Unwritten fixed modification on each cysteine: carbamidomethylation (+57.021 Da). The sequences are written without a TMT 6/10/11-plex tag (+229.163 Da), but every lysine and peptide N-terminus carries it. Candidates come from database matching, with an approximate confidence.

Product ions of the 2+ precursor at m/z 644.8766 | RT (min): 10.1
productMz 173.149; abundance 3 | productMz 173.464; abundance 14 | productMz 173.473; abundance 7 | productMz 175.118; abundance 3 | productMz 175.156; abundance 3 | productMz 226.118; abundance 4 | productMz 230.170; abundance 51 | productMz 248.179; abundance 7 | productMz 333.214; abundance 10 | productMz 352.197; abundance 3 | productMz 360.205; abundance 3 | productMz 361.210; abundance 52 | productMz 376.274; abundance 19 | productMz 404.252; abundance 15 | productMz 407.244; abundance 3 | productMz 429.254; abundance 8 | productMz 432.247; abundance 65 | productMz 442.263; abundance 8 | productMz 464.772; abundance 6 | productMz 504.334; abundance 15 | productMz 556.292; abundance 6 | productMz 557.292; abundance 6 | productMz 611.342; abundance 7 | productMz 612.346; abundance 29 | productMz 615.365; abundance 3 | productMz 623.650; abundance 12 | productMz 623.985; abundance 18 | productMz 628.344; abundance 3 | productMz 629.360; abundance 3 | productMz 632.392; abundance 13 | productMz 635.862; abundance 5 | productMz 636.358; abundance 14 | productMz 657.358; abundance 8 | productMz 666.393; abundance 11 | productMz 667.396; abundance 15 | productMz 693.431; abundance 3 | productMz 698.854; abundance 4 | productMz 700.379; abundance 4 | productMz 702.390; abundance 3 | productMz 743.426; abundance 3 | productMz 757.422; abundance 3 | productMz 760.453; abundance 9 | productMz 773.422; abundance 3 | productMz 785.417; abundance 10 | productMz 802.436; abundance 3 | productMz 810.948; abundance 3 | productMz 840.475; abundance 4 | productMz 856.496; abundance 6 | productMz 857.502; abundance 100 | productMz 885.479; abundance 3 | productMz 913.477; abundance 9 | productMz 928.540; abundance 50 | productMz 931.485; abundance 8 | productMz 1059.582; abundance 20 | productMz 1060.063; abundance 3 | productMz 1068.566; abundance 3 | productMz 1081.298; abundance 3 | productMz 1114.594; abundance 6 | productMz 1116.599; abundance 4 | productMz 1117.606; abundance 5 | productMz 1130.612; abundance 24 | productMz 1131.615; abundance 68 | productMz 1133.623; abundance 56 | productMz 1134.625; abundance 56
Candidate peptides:
1. MAPQQQK, probability 0.99
Molecular formula: C50[13C]8H99N13[15N]2O15S; Calculated mass: 1287.7375 Da; Precursor mass error: +0.9 ppm; Bonds covered: 6 of 6; From protein: Mitochondrial inner membrane protein oxa1-like protein (CTHT_0069130, G0SH89); Position in protein: 378-384; Precursor neutral mass: 1287.739 Da; Residues the ladder does not order: none
Labelled peaks:
226.118 int(PQ)
230.170 tag ion
333.214 a1+
361.210 b1+
376.274 y1+
404.252 a2+
429.254 y5++
432.247 b2+
464.772 y6++
504.334 y2+
615.365 y3-NH3+
629.360 a4+
632.392 y3+
636.358 precursor-NH3++
657.358 b4+
743.426 y4-NH3+
757.422 a5+
760.453 y4+
785.417 b5+
840.475 y5-NH3+
857.502 y5+
885.479 a6+
913.477 b6+
928.540 y6+

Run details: The sample was sourced from Thermochaetoides thermophila. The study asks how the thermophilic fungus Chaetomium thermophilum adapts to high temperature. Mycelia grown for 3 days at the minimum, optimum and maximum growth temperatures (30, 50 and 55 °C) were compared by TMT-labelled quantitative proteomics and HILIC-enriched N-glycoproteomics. The sample: strain: CGMCC 3.17990; material: mycelium; medium: CCM medium; time: 3 days growth; temperature: 30, 50 and 55 °C mixed in one TMT set; fraction: 13. Digestion was done with trypsin. The instrument was Q Exactive Plus, and the fragmentation method was HCD.